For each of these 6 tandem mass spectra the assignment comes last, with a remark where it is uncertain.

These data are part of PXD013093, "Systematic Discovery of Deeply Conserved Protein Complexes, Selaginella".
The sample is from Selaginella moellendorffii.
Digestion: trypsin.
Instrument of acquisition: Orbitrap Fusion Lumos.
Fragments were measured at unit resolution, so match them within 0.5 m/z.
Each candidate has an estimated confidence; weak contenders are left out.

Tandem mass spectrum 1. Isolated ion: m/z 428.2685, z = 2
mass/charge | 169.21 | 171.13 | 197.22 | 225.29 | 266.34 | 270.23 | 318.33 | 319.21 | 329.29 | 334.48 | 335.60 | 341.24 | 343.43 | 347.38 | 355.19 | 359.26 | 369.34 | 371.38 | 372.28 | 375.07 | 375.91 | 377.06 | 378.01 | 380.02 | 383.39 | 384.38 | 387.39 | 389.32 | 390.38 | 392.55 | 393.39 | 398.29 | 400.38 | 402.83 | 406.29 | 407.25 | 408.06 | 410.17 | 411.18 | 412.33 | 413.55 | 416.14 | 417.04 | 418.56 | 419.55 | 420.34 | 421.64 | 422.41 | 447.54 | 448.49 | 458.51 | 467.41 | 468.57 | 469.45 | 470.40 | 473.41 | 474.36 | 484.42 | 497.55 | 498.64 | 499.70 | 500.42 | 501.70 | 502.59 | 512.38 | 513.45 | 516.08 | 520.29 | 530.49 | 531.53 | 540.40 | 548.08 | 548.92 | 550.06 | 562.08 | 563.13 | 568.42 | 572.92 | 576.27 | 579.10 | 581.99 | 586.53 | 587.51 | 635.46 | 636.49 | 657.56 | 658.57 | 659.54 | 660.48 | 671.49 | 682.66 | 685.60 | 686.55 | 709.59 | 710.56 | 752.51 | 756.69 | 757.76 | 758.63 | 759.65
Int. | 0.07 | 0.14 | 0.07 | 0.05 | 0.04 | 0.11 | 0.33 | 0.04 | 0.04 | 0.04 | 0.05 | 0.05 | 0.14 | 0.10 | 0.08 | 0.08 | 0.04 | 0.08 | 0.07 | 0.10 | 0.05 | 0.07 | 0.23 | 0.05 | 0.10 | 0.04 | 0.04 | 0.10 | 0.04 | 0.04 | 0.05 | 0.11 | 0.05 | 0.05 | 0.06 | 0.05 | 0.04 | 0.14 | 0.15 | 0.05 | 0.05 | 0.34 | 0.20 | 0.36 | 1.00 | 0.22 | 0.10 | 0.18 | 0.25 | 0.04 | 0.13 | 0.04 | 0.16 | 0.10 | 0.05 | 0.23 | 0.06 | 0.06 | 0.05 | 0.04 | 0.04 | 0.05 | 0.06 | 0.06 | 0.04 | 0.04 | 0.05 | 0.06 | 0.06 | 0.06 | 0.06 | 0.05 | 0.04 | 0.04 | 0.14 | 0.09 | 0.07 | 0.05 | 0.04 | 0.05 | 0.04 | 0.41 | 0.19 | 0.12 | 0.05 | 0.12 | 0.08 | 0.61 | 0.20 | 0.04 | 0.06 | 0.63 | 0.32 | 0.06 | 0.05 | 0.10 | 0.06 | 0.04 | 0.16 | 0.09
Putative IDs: {"VAVLTPQK": 0.85}
Elemental formula: C39H70N10O11
Calculated monoisotopic mass: 854.5226 Da
Precursor error: -0.1 ppm
Cleavages seen: 5 of 7
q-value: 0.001
Order taken from the database: V1-A2, P6-Q7
What each peak is: precursor-H2O^2 = 419.55; y6 = 685.60; y5 = 586.53; y6 M+1 = 686.55; y4 = 473.41; y5 M+1 = 587.51; b2 = 171.13; y6^2 = 343.43; b3 = 270.23; b4 = 383.39; y4 M+1 = 474.36; b5 = 484.42; b7 = 709.59

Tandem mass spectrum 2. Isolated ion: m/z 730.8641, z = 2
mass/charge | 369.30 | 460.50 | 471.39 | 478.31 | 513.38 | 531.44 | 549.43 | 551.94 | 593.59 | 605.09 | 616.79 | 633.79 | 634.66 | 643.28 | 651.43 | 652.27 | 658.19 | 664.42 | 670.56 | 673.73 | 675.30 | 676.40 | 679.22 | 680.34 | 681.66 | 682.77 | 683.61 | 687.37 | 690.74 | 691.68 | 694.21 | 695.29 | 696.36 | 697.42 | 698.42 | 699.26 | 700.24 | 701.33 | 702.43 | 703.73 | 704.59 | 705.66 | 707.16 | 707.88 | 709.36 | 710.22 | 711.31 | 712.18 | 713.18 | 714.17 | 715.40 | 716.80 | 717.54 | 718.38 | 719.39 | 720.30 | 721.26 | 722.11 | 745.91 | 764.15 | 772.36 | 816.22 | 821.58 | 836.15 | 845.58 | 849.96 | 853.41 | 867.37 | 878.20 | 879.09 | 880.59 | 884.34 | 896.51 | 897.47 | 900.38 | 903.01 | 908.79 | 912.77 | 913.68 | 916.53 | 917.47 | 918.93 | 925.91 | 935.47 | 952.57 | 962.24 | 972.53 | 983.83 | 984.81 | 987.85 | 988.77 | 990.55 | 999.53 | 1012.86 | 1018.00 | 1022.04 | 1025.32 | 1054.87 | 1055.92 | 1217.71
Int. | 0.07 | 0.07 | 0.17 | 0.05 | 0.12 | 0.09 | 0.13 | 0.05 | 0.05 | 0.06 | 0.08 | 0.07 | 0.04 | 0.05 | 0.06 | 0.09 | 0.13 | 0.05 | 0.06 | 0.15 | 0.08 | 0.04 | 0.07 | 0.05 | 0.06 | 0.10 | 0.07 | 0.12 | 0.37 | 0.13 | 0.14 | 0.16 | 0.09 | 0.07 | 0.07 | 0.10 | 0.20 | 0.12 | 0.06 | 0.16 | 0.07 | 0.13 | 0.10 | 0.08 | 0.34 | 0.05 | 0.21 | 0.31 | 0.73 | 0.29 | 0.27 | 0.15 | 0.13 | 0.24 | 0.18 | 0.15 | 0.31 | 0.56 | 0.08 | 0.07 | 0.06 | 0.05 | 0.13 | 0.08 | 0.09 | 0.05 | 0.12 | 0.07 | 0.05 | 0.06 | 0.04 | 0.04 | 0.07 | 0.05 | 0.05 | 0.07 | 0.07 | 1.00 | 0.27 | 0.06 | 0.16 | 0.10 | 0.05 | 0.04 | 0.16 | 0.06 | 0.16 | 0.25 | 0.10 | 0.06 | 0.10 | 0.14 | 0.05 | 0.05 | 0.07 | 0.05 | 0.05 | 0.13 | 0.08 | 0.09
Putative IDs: {"M[Oxidation]STAAAPASSVPAGAR": 0.25}
What each peak is: y10 = 912.77; precursor-H2O^2 = 722.11; y10 M+1 = 913.68; y11 = 983.83; y5 = 471.39; b11 = 990.55; y12 = 1054.87; b6 = 549.43; b8 = 717.54; y11 M+1 = 984.81; b6-H2O = 531.44; y12 M+1 = 1055.92; b5-H2O = 460.50; b5 = 478.31

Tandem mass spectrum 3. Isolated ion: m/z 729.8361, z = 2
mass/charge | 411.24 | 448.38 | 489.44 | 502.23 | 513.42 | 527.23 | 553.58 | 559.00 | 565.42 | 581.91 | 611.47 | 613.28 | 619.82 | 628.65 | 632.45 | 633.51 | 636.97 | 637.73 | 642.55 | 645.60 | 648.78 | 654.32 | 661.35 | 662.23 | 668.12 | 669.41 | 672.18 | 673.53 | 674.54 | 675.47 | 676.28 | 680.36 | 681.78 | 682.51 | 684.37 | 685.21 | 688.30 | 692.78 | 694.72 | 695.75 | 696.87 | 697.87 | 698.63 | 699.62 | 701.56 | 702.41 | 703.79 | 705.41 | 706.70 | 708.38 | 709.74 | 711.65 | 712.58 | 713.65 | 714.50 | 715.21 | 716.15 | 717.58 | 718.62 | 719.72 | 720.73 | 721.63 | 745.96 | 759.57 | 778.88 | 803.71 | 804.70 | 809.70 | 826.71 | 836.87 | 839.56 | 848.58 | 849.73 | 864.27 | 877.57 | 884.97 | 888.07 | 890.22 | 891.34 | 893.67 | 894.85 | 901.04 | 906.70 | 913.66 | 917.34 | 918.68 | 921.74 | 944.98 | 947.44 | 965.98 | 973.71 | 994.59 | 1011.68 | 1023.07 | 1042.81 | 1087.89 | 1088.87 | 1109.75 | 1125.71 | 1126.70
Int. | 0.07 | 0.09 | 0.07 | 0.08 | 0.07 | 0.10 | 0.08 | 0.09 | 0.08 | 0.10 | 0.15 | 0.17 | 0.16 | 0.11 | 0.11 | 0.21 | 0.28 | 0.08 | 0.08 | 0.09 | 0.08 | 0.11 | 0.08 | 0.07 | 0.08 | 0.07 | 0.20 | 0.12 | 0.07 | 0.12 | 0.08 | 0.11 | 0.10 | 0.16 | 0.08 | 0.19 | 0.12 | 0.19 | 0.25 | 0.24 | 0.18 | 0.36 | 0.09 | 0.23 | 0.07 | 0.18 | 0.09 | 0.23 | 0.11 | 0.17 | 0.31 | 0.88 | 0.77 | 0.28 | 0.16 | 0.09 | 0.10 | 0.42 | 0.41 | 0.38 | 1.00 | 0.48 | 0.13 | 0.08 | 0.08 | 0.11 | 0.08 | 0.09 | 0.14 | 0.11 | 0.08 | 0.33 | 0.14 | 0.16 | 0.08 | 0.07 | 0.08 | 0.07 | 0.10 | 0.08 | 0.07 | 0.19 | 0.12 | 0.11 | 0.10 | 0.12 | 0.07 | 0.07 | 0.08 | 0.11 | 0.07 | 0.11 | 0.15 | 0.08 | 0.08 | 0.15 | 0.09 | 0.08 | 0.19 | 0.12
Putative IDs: unidentified

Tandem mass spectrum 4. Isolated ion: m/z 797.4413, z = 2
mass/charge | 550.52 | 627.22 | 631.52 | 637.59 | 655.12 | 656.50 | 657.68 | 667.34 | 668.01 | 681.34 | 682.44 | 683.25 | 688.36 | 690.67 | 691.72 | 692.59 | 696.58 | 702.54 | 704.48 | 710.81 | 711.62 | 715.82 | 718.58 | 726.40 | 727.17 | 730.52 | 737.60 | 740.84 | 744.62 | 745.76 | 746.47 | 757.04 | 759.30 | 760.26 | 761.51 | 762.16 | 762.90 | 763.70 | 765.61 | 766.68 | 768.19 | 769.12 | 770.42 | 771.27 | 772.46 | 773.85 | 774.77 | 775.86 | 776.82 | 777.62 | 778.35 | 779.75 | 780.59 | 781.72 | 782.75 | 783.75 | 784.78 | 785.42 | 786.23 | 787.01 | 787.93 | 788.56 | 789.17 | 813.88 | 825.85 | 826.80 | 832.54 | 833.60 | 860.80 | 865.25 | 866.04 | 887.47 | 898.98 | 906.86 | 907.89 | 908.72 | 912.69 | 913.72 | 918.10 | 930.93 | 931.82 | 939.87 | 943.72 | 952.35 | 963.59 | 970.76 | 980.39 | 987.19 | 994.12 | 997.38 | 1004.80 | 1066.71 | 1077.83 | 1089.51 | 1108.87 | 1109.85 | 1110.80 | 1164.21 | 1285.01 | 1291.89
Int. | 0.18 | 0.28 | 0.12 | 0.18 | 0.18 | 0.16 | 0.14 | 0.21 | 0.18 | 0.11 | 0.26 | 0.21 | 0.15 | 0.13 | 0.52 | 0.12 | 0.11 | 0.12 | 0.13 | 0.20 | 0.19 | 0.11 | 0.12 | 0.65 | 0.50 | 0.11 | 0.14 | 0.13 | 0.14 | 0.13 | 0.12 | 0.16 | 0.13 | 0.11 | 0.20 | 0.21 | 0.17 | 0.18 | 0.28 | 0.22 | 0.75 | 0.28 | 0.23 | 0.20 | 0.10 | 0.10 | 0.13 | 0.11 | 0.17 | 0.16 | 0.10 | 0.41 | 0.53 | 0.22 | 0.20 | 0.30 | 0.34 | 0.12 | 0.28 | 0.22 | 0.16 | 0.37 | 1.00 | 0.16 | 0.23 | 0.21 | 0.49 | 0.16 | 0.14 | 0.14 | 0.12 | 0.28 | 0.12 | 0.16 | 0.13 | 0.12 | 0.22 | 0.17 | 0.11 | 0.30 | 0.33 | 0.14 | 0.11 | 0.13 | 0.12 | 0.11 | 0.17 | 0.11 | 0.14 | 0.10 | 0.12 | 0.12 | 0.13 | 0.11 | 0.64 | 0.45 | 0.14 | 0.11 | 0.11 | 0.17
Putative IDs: {"LVEGSPVFKPMVYK": 0.35}
What each peak is: y9 = 1108.87; y12^2 = 691.72; y9 M+1 = 1109.85; precursor-H2O^2 = 788.56; y6 = 765.61; b7 = 682.44; y7 = 912.69; y5 = 637.59

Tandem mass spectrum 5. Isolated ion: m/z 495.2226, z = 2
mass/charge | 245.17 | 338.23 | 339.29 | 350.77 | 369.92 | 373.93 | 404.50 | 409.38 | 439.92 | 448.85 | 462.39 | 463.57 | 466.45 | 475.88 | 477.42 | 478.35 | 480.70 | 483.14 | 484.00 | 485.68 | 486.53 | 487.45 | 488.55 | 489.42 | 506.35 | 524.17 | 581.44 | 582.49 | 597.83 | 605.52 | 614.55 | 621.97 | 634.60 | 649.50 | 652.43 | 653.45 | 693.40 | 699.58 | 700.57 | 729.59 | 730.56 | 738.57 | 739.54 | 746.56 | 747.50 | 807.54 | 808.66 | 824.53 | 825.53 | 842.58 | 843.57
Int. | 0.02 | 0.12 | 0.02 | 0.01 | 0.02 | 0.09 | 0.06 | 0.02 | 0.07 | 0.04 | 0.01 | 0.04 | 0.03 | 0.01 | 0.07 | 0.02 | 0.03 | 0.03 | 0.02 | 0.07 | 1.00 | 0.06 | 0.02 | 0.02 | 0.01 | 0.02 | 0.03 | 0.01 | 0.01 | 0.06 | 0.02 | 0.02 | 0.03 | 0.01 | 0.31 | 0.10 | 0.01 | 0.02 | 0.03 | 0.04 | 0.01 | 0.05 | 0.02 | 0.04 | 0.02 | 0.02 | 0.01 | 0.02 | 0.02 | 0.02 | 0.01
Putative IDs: no confident match

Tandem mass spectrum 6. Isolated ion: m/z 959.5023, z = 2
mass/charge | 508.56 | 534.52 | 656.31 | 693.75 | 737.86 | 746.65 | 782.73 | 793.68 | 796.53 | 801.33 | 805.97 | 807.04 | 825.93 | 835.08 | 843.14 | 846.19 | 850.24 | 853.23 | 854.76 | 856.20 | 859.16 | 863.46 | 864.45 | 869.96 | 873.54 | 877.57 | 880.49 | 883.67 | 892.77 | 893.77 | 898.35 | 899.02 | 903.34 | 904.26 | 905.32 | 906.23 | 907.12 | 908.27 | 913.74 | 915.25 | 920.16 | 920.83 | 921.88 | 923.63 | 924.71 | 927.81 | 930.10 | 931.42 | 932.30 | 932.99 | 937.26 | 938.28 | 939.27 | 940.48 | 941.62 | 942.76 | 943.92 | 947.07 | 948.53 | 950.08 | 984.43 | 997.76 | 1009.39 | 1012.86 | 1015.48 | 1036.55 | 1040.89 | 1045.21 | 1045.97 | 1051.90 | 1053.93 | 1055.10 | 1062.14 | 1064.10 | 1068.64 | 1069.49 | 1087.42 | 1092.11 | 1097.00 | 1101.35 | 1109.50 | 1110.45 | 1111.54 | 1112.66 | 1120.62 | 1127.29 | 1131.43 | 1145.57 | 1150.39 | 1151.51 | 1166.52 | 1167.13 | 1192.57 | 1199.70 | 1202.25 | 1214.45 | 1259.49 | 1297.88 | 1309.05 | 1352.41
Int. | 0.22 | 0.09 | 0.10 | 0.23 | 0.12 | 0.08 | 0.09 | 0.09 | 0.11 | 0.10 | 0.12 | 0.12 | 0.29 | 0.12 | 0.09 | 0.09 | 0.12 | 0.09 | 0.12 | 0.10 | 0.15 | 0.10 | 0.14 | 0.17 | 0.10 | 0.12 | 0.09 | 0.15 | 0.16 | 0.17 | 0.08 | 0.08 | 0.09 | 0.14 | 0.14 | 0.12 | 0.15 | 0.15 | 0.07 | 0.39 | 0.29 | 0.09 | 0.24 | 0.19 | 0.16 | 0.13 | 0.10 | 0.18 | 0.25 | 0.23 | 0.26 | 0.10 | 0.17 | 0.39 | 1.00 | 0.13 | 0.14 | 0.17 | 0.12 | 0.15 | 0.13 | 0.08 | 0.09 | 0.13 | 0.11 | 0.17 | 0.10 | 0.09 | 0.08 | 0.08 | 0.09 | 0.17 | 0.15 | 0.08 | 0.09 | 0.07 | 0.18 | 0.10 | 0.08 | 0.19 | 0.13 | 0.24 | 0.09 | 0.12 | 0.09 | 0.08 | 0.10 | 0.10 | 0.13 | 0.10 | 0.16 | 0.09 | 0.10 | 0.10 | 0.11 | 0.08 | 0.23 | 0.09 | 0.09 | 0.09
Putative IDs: no reliable match